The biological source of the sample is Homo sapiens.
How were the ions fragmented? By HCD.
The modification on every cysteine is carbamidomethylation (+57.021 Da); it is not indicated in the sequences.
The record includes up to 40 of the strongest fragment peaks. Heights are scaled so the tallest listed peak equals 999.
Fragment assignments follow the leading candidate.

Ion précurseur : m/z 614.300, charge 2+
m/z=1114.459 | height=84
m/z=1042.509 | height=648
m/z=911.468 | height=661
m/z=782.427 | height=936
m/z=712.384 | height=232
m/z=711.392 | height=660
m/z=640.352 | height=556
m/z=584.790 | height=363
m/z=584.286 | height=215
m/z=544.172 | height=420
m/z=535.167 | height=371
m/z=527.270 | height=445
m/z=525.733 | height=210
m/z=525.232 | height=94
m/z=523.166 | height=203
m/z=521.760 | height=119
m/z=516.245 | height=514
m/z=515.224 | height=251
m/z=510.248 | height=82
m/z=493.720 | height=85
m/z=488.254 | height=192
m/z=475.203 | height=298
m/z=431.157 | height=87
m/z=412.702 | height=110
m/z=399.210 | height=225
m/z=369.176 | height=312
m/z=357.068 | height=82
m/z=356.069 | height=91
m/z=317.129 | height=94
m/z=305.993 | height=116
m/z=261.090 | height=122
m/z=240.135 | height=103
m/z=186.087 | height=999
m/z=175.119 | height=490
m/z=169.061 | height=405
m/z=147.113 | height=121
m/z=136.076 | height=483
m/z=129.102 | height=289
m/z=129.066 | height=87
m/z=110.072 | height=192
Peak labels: 110.072 = Imm-H, 169.061 = b2-NH3, 175.119 = y1, 186.087 = b2, 261.090 = internal ME, 317.129 = b3, 399.210 = y3, 521.760 = y9++, 527.270 = y4, 640.352 = y5, 711.392 = y6, 782.427 = y7, 911.468 = y8, 1042.509 = y9
Match: GQMEAALQSHR (high)
Calculated monoisotopic mass: 1226.5826 Da
Bond coverage: 8 of 10
Protein: Outer dynein arm-docking complex subunit 4 (ODAD4, Q96NG3)
Residues: 334-344
Measured neutral mass: 1226.585 Da
Order not fixed by the main ion series: G1-Q2, S9-H10